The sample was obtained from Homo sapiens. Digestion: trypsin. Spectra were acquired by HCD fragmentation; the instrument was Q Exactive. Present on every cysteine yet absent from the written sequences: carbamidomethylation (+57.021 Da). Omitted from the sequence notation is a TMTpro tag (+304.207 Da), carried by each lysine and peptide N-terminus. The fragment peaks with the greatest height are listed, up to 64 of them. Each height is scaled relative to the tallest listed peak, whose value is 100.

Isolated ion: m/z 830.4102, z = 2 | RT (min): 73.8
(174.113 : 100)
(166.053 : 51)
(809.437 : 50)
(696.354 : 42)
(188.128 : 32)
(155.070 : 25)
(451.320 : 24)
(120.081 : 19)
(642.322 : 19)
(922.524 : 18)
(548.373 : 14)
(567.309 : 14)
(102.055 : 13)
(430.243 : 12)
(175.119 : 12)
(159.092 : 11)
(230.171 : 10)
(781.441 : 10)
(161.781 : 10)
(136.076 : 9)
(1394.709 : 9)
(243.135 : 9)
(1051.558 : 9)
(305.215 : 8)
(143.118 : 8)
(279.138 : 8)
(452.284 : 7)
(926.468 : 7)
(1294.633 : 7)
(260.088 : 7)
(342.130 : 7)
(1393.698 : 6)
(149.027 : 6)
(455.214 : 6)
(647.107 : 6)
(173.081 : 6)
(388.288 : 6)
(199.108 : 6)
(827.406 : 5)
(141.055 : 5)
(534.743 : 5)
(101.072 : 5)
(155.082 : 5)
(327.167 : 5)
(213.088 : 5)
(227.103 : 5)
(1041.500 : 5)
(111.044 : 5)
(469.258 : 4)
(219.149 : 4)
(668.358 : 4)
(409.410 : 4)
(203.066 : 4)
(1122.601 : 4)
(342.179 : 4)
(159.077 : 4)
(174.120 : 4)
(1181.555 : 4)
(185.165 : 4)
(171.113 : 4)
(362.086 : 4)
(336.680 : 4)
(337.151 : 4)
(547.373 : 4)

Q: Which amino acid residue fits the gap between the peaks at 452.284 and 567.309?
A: That is a gap of 115.025, so it matches aspartate (D) (residue mass 115.027).

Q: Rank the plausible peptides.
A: FDEILEASDGIM(ox) [99%]

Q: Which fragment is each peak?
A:
166.053 y1
809.437 b4
696.354 b3
120.081 F immonium
922.524 b5
567.309 b2
102.055 E immonium
781.441 a4
1051.558 b6
305.215 intact tag
279.138 y2
452.284 b1
260.088 int SDG
668.358 a3
1122.601 b7

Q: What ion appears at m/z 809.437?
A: The peak at m/z 809.437 is assigned to b4, which represents the first 4 residues (FDEI), charge 1+.